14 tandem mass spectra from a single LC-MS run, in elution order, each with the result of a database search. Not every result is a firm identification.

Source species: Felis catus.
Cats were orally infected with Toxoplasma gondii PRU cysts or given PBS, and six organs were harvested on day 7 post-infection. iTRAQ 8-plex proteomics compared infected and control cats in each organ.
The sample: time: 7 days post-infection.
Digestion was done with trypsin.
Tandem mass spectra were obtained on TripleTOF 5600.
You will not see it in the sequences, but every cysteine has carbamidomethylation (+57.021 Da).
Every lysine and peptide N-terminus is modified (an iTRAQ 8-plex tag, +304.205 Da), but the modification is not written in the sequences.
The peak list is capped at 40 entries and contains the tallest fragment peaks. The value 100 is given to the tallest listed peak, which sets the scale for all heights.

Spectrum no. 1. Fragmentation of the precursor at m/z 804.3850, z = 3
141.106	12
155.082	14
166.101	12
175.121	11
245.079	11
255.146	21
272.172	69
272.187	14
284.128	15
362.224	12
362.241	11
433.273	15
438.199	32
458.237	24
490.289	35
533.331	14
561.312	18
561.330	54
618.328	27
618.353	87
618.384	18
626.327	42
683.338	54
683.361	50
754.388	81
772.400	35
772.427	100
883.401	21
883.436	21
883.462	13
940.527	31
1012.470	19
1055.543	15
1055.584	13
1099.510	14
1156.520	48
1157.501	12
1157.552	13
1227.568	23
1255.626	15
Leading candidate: GAGAGPGPADEAGSEEAGPAGEPR (firm)
Explained intensity: 74%
Bonds covered: 19 of 23
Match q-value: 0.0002
Organism: Felis catus
Marked peaks: int GP 155.082, y1 175.121, int DE 245.079, y2-NH3 255.146, y2 272.172, b1 362.241, b2 433.273, int PGPAD 438.199, y4 458.237, b3 490.289, b4 561.330, b5 618.353, y6 626.327, y7 683.338, y8 754.388, b7 772.427, y9 883.436, b9 940.527, y10 1012.470, b10 1055.543, y11 1099.510, y12 1156.520, y13 1227.568, b12 1255.626

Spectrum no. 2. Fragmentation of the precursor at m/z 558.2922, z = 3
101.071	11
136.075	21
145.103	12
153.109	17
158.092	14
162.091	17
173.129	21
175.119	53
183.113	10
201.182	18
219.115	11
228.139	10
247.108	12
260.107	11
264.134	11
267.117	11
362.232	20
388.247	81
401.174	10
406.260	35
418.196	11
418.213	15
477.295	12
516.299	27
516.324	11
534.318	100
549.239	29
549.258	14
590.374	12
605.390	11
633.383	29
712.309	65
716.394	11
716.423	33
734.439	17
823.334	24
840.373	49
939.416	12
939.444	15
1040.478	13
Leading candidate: TQVTVQYMQDR (firm)
Explained intensity: 62%
Bonds covered: 8 of 10
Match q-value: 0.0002
Organism: Felis catus
Marked peaks: immonium Q 101.071, immonium Y 136.075, y1-NH3 158.092, y1 175.119, int MQ 260.107, y3-NH3 401.174, b1 406.260, b2-H2O 516.299, b2 534.318, y4 549.239, a3 605.390, b3 633.383, y5 712.309, b4-H2O 716.423, b4 734.439, y6-NH3 823.334, y6 840.373, y7 939.444, y8 1040.478

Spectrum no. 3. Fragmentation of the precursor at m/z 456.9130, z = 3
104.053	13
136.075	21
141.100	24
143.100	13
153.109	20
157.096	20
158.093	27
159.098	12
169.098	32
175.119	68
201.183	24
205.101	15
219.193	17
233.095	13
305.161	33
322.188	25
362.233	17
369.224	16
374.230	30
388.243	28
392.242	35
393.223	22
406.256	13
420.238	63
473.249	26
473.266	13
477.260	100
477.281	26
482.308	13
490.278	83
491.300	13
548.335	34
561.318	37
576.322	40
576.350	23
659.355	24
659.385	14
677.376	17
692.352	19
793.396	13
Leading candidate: DGVTMAPAFR (firm)
Explained intensity: 67%
Bonds covered: 9 of 9
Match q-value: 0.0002
Organism: Felis catus
Marked peaks: immonium M 104.053, int GV 157.096, y1-NH3 158.093, int AP 169.098, y1 175.119, int TM-CO 205.101, int TM 233.095, y2-NH3 305.161, y2 322.188, a1 392.242, y3 393.223, b1 420.238, y4-NH3 473.249, b2 477.260, y4 490.278, a3 548.335, y5 561.318, b3 576.322, b4 677.376, y6 692.352, y7 793.396

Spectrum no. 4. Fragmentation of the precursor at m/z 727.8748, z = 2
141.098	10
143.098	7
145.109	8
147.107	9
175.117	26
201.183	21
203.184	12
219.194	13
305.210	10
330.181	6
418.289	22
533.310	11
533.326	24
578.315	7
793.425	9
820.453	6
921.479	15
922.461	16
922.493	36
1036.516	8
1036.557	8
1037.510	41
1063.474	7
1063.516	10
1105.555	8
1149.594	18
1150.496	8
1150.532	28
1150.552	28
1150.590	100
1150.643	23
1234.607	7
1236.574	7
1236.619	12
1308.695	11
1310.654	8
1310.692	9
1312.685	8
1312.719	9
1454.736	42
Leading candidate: SWIEETTER (good)
Explained intensity: 15%
Bonds covered: 4 of 8
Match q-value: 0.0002
Organism: Felis catus
Marked peaks: y1 175.117, cleaved tag 305.210, b2 578.315, b4 820.453, y8 1063.516, p 1454.736

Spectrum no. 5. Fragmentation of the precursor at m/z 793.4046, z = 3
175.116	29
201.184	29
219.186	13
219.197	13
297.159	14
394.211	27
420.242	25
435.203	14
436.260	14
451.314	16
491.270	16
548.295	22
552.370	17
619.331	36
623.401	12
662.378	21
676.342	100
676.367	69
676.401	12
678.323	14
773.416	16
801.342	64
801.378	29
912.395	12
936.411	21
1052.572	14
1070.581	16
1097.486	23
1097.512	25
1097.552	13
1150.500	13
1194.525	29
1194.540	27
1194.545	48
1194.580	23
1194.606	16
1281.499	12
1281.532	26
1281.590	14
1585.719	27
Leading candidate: GEGAGPPLSLPPAQPGGEGGGDR via the M+1 peak (good)
Explained intensity: 37%
Bonds covered: 10 of 22
Marked peaks: y1 175.116, b2 491.270, b3 548.295, b4 619.331, b5 676.367, b6 773.416, y9 801.342, y10-NH3 912.395, b9-H2O 1052.572, b9 1070.581, y12 1097.486, y13 1194.545

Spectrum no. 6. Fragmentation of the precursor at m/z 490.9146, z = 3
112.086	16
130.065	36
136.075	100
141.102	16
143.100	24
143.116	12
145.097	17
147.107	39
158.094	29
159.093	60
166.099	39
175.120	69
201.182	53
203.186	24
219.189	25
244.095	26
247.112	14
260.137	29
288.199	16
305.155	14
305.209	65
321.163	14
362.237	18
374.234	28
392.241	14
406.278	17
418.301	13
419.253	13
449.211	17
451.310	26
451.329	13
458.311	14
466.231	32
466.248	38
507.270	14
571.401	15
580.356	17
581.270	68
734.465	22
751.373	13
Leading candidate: WNDGLDQYR (firm)
Explained intensity: 36%
Bonds covered: 4 of 8
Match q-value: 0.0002
Marked peaks: immonium R-NH3 112.086, immonium Y 136.075, y1-NH3 158.094, immonium W 159.093, y1 175.120, y3-NH3 449.211, y3 466.248, y4 581.270, y6 751.373

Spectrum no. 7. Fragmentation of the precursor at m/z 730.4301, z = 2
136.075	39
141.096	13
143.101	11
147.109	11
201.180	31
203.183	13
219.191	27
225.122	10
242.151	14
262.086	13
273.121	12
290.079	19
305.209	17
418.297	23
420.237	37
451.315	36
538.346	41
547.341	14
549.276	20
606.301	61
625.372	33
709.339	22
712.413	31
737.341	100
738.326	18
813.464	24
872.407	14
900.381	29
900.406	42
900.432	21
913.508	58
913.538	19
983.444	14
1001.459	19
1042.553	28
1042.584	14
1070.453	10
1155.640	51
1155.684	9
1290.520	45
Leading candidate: LEPFSMK (tentative)
Marked peaks: cleaved tag 305.209, b1 418.297, y1 451.315, b2 547.341, y5 913.508, y6 1042.553
Looks chimeric with: DEGMYTCELQLSGQSTTSSSK/4 at m/z 730.11, with y2 538.346, b3 606.301, y4 712.413, b4 737.341, y5 813.464, b5 900.406, b6 1001.459, b8 1290.520

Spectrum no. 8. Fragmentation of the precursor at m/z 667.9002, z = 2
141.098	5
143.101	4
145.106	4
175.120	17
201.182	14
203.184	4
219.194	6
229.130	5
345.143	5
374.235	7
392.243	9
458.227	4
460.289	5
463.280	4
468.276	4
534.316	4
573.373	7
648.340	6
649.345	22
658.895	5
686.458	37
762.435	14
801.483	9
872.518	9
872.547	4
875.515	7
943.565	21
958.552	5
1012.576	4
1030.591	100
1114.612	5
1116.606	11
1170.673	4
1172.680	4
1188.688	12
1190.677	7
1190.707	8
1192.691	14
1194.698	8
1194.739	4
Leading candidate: SAADIITLAR (firm)
Explained intensity: 42%
Bonds covered: 7 of 9
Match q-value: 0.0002
Organism: Felis catus
Marked peaks: y1 175.120, y2-NH3 229.130, b1 392.243, y4 460.289, b2 463.280, b3 534.316, y5 573.373, b4 649.345, p-H2O 2+ 658.895, y6 686.458, b5 762.435, y7 801.483, y8 872.518, b6 875.515, y9 943.565, b7-H2O 958.552

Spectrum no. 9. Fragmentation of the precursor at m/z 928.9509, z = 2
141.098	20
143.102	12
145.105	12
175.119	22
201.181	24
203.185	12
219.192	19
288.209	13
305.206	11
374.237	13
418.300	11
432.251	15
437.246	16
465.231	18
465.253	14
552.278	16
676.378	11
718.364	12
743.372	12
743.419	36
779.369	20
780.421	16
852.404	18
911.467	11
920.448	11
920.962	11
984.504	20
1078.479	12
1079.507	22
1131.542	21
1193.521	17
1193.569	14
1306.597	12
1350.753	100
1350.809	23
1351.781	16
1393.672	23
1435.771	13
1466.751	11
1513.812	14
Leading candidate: CSLNPEWNETFR (good)
Explained intensity: 13%
Bonds covered: 4 of 11
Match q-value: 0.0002
Organism: Felis catus
Marked peaks: y1 175.119, a1 437.246, b2 552.278, y6 852.404, p-NH3 2+ 920.448, y8 1078.479

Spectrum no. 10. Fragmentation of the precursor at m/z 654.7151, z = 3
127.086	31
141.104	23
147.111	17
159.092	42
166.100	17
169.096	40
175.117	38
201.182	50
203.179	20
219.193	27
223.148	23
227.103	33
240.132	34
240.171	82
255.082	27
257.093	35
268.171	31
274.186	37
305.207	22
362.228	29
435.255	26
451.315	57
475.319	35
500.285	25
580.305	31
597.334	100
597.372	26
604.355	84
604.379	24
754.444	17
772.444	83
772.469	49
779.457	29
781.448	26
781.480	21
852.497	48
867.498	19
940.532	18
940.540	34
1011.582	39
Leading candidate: GLEPAPAAVAALPPEVR (firm)
Explained intensity: 51%
Bonds covered: 12 of 16
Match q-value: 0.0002
Organism: Felis catus
Marked peaks: int PA 169.096, y1 175.117, int EP 227.103, int APA 240.132, y2 274.186, b1 362.228, b2 475.319, y4 500.285, y5-NH3 580.305, y5 597.334, b3 604.355, b5-H2O 754.444, b5 772.444, y7 781.448, y8 852.497, b7 940.540, b8 1011.582

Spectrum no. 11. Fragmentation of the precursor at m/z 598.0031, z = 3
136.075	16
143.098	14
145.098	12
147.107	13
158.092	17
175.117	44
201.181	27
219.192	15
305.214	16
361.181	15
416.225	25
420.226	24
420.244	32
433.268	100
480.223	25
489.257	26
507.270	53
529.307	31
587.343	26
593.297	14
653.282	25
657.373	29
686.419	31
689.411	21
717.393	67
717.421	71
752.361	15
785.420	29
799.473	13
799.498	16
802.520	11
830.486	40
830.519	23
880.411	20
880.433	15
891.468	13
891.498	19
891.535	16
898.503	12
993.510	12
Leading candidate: DSPLLLQQISAM(+15.99)R (firm)
Explained intensity: 44%
Bonds covered: 8 of 12
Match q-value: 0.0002
Organism: Felis catus
Marked peaks: y1-NH3 158.092, y1 175.117, y6 2+ 361.181, y4-CH4SO 416.225, b1 420.244, y4 480.223, b2-H2O 489.257, b2 507.270, y5-CH4SO 529.307, y5 593.297, a4 689.411, b4 717.421, y7-CH4SO 785.420, b5 830.486, y8-CH4SO 898.503

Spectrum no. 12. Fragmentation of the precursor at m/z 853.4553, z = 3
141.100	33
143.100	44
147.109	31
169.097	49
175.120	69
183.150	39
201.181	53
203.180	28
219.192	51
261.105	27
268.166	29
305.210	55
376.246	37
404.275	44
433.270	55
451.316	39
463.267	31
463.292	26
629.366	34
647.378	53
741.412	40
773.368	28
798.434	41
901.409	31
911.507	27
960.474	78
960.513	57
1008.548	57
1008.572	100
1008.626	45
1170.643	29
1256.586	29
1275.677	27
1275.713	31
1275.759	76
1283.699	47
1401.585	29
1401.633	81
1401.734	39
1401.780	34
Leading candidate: QLANSLSGVQNQLQSFNSYR (good)
Explained intensity: 15%
Bonds covered: 5 of 19
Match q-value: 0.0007
Organism: Felis catus
Marked peaks: y1 175.120, cleaved tag 305.210, b1 433.270, y6 773.368, y7 901.409, y10 1256.586

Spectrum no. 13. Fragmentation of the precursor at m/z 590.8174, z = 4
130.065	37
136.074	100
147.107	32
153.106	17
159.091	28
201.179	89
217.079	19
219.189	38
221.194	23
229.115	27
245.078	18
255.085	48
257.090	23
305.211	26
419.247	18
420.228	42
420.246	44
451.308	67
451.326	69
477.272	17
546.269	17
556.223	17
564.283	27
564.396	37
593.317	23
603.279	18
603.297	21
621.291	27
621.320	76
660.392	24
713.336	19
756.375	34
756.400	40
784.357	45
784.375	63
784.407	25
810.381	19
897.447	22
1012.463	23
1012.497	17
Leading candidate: DGSGYIDENELDALLK (firm)
Explained intensity: 38%
Bonds covered: 8 of 15
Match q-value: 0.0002
Organism: Felis catus
Marked peaks: immonium Y 136.074, cleaved tag 305.211, b1 420.246, y1 451.326, b3 564.283, y2 564.396, a4 593.317, b4-H2O 603.297, b4 621.320, b5 784.375, b6 897.447, b7 1012.497

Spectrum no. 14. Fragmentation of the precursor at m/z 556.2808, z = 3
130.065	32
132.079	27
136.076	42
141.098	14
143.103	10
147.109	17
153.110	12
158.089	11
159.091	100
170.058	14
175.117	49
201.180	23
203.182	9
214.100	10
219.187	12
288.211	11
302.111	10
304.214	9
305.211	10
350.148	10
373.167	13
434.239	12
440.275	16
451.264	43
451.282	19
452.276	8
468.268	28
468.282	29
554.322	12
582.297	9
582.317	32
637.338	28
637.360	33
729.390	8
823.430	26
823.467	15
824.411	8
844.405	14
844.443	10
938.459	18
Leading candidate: YNFDWWYLR (firm)
Explained intensity: 58%
Bonds covered: 7 of 8
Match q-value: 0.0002
Organism: Felis catus
Marked peaks: immonium Y 136.076, immonium W 159.091, y1 175.117, int DW 302.111, cleaved tag 305.211, int WY 350.148, int WW 373.167, y3-NH3 434.239, a1 440.275, y3 451.264, b1 468.282, a2 554.322, b2 582.317, y4 637.338, b3 729.390, y5 823.430, b4 844.405, y6 938.459